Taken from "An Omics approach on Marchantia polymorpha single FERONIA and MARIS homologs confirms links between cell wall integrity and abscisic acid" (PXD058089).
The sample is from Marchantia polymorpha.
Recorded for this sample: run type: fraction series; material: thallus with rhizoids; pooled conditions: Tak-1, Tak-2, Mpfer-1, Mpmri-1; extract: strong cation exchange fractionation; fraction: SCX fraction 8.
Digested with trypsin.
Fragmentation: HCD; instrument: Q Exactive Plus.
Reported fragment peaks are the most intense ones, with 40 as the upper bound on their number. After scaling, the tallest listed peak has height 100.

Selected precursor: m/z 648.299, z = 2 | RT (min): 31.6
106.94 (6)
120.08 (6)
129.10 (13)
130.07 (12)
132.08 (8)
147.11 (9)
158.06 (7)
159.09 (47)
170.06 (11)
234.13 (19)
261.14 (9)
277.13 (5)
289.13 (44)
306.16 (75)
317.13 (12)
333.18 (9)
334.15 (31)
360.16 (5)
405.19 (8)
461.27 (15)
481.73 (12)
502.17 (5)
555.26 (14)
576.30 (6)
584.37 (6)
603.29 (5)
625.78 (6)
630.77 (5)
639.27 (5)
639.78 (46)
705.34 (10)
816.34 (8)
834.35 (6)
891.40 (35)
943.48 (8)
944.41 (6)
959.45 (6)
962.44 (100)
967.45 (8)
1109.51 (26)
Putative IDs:
1. WFAGEEDKGEK	confident
Intensity explained: 69%; Backbone bonds with an ion: 8 of 10; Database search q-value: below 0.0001; Observed mass: 1294.583 Da
Peak labels:
106.94 (6) n/a
120.08 (6) immonium F
129.10 (13) y(1)-H2O
130.07 (12) n/a
132.08 (8) n/a
147.11 (9) y(1)
158.06 (7) n/a
159.09 (47) immonium W
170.06 (11) n/a
234.13 (19) n/a
261.14 (9) n/a
277.13 (5) n/a
289.13 (44) n/a
306.16 (75) a(2)
317.13 (12) n/a
333.18 (9) y(3)
334.15 (31) b(2)
360.16 (5) n/a
405.19 (8) b(3)
461.27 (15) y(4)
481.73 (12) y(9)++
502.17 (5) n/a
555.26 (14) y(10)++
576.30 (6) y(5)
584.37 (6) n/a
603.29 (5) n/a
625.78 (6) n/a
630.77 (5) n/a
639.27 (5) n/a
639.78 (46) parent-NH3++
705.34 (10) y(6)
816.34 (8) n/a
834.35 (6) n/a
891.40 (35) y(8)
943.48 (8) n/a
944.41 (6) n/a
959.45 (6) n/a
962.44 (100) y(9)
967.45 (8) n/a
1109.51 (26) y(10)